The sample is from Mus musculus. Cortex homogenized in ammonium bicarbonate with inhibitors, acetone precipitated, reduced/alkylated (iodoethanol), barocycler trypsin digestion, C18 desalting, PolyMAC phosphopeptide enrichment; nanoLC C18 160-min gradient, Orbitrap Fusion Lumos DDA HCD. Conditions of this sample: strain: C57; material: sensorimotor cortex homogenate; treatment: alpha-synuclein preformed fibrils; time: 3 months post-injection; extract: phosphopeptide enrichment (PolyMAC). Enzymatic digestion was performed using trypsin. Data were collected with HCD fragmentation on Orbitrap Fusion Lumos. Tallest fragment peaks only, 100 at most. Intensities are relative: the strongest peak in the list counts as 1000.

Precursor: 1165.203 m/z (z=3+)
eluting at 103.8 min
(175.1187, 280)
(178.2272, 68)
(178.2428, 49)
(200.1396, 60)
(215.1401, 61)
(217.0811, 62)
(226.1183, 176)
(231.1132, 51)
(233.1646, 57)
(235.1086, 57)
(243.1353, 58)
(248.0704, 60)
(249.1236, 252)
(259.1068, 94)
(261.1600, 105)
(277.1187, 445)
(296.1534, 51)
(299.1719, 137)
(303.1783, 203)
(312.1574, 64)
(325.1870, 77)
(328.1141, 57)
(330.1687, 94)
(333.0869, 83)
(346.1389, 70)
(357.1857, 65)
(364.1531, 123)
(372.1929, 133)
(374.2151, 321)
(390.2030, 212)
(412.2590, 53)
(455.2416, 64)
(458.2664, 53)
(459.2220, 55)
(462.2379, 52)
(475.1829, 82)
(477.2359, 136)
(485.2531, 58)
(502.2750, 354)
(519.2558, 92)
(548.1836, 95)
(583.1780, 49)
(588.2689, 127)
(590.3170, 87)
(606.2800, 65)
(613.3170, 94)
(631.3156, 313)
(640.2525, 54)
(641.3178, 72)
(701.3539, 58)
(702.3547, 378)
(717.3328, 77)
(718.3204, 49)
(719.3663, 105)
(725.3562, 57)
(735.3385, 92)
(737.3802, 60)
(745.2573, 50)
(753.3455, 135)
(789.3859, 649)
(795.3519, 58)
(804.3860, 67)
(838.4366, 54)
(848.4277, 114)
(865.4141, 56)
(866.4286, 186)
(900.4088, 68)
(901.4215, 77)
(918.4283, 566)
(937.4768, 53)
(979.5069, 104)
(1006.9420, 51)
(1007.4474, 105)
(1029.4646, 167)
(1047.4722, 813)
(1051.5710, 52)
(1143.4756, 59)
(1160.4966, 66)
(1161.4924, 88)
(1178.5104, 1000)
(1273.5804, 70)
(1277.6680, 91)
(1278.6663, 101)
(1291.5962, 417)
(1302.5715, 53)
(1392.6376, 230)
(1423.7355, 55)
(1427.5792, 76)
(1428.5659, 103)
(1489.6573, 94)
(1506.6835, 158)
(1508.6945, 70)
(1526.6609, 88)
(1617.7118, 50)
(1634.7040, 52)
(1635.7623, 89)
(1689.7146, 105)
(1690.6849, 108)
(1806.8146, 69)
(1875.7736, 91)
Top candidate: EFIFSELLANLYSC[Carbamidomethyl]GDQNTLMEESAEQAQR
Estimated confidence: 0.98
Close rivals: none in contention
PTMs: carbamidomethylation on C14; Formula: C149H229N39O54S2; Bond coverage: 19 of 29; Organism: Mus musculus; Neutral mass: 3492.587 Da
Peak assignments:
y10: 1178.5104
y9: 1047.4722
y7: 789.3859
y8: 918.4283
b2: 277.1187
y11: 1291.5962
y6: 702.3547
y4: 502.2750
y3: 374.2151
y5: 631.3156
y1: 175.1187
a2: 249.1236
y12: 1392.6376
b3: 390.2030
y2: 303.1783
b7: 866.4286
y9-H2O: 1029.4646
y13: 1506.6835
internal LAN: 299.1719
internal IFSE: 477.2359
b6: 753.3455
b3-H2O: 372.1929
internal FSE: 364.1531
b7-H2O: 848.4277
internal FI: 261.1600
b8: 979.5069
b11 iso1: 1278.6663
y13-NH3: 1489.6573
b2-H2O: 259.1068
internal SEL: 330.1687
b6-H2O: 735.3385
b4-H2O: 519.2558
b11: 1277.6680
y10-NH3: 1161.4924
internal C[Carbamidomethyl]GD: 333.0869
y11-H2O: 1273.5804
internal FSE-H2O: 346.1389
y8-H2O: 900.4088
y10-H2O: 1160.4966
y3-NH3: 357.1857
internal SEL-H2O: 312.1574
internal SE: 217.0811
internal TL: 215.1401
internal SC[Carbamidomethyl]: 248.0704
internal EL: 243.1353
a6: 725.3562
internal FI-CO: 233.1646
internal FS: 235.1086
a7: 838.4366
internal LLAN: 412.2590
internal ANLY: 462.2379
y14-NH3: 1617.7118